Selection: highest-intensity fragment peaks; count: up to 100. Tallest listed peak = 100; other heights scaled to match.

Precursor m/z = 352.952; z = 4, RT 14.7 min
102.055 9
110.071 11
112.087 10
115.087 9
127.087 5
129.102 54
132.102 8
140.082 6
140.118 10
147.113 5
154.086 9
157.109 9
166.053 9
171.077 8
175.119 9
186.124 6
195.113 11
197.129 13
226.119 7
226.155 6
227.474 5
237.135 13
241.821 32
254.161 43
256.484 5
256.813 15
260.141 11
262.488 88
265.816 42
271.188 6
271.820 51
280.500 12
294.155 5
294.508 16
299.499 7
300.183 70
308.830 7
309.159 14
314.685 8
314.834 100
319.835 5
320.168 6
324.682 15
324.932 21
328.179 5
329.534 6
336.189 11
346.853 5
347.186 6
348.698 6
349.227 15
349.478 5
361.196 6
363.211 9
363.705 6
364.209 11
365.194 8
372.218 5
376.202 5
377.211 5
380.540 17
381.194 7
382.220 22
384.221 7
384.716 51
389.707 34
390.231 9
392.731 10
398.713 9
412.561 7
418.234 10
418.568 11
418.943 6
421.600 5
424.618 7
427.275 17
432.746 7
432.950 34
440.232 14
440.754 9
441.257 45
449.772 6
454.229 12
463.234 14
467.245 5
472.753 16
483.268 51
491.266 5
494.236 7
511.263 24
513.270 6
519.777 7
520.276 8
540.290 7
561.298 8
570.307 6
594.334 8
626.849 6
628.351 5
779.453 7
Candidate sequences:
* RPQEPRNRSRI: 99%
PTMs: none
Elemental formula: C57H101N25O17
Calculated monoisotopic mass: 1407.7807 Da
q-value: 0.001
Source protein: E3 ubiquitin-protein ligase Arkadia (RNF111, Q6ZNA4)
Residues the ladder does not order: P5-S9
Peak labels: 102.06 -> imm E, 112.09 -> imm R-NH3, 132.10 -> y1, 237.14 -> b2-NH3, 254.16 -> b2, 300.18 -> y7³⁺, 348.70 -> precursor-NH3⁴⁺, 364.21 -> b3-H2O, 365.19 -> b3-NH3, 382.22 -> b3, 392.73 -> y6-NH3²⁺, 418.23 -> y10³⁺, 418.57 -> y10³⁺ M+1, 441.26 -> y7-NH3²⁺, 449.77 -> y7²⁺, 483.27 -> a4, 494.24 -> b4-NH3, 511.26 -> b4, 561.30 -> b9²⁺, 626.85 -> y10²⁺, 628.35 -> y5-NH3

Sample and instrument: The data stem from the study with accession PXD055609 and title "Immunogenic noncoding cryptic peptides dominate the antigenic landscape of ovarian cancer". The sample was prepared from Homo sapiens. Sample details: clinical group: metastatic ovarian cancer; extract: HLA class I immunopeptidome. There was no protease digestion in this experiment. Recorded with HCD fragmentation (instrument: Orbitrap Eclipse).